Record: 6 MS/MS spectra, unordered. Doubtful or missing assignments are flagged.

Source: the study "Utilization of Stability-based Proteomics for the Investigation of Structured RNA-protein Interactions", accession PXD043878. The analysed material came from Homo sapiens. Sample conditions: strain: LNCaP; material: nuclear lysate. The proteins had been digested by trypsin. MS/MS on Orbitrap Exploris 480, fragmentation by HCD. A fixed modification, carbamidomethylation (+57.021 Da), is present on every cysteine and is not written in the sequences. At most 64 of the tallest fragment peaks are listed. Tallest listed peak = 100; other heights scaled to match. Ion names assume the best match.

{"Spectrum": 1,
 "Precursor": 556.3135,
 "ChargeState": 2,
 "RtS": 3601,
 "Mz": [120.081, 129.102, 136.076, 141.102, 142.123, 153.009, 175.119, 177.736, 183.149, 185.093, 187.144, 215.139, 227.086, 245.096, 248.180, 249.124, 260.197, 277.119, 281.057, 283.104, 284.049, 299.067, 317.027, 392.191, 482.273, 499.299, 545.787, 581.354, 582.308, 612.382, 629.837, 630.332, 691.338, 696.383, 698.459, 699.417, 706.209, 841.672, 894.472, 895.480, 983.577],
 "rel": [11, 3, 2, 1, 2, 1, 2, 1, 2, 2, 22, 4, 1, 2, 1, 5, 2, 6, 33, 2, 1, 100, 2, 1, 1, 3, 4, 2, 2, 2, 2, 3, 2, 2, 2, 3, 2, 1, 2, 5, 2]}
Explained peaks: 175.12 y1 +R; 499.30 y4 +PLN; 612.38 y5 +L; 699.42 y6 +S; 482.27 y4-NH3; 283.10 b3-NH3
Match: QGNLSLPLNR, probability 0.90
PTMs: none | Formula: C47H82N16O15 | Precursor mass error: -1.9 ppm | Matched intensity: 5%

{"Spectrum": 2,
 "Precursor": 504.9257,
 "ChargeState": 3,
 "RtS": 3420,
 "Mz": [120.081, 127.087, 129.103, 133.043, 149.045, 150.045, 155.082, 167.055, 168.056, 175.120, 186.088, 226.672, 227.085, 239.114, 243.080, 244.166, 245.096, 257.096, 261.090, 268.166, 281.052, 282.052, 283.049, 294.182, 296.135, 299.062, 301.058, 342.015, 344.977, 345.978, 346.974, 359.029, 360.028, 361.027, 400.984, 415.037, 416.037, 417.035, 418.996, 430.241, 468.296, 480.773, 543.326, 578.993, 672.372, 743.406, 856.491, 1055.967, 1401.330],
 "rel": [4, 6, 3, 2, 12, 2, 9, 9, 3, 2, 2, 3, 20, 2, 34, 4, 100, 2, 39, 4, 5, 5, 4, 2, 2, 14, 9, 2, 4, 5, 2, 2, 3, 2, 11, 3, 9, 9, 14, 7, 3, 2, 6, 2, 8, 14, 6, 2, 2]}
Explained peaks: no ion series assigned
Match: unknown

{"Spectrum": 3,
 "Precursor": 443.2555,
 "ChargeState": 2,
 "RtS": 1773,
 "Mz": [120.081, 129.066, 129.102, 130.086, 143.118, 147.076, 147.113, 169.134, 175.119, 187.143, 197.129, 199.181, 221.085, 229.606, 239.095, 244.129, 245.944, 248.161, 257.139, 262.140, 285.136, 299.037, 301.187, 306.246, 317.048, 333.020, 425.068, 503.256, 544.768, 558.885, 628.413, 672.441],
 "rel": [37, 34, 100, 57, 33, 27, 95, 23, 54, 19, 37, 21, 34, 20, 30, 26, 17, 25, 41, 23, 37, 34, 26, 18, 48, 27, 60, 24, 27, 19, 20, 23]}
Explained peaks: no ion series assigned
Match: no reliable match

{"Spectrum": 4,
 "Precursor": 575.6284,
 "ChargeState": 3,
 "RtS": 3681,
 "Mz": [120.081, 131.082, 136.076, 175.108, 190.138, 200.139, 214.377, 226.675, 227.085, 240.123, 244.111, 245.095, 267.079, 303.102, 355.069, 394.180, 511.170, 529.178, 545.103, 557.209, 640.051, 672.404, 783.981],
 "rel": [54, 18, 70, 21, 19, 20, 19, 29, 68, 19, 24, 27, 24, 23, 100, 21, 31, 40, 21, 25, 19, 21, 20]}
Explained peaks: no ion series assigned
Match: unassigned

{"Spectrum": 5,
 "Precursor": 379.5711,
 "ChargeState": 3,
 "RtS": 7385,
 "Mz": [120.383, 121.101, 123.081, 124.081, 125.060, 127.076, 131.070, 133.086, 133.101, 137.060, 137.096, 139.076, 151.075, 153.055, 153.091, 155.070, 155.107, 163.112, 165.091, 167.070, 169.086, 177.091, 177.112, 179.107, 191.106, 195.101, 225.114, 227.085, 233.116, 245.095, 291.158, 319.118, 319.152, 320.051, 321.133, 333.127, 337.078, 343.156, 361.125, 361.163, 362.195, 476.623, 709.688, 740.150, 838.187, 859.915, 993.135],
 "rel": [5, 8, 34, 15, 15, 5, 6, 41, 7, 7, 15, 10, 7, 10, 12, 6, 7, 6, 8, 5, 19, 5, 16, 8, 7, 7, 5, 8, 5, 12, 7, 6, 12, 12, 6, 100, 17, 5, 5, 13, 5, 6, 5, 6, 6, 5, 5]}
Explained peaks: no ion series assigned
Match: no peptide assigned

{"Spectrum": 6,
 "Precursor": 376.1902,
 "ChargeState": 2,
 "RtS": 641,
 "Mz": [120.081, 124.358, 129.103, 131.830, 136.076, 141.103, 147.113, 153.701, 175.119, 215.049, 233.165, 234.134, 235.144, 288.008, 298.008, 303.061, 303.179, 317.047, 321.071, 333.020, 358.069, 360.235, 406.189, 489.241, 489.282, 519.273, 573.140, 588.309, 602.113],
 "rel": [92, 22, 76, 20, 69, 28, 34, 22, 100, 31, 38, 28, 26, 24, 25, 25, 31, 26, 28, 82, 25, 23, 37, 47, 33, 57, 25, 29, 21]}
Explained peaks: 175.12 y1 +R; 303.18 y3 +GA; 489.24 y5 +GE; 588.31 y6 +V; 235.14 a2; 136.08 imm. Y
Match: YVGEGAR, probability 0.75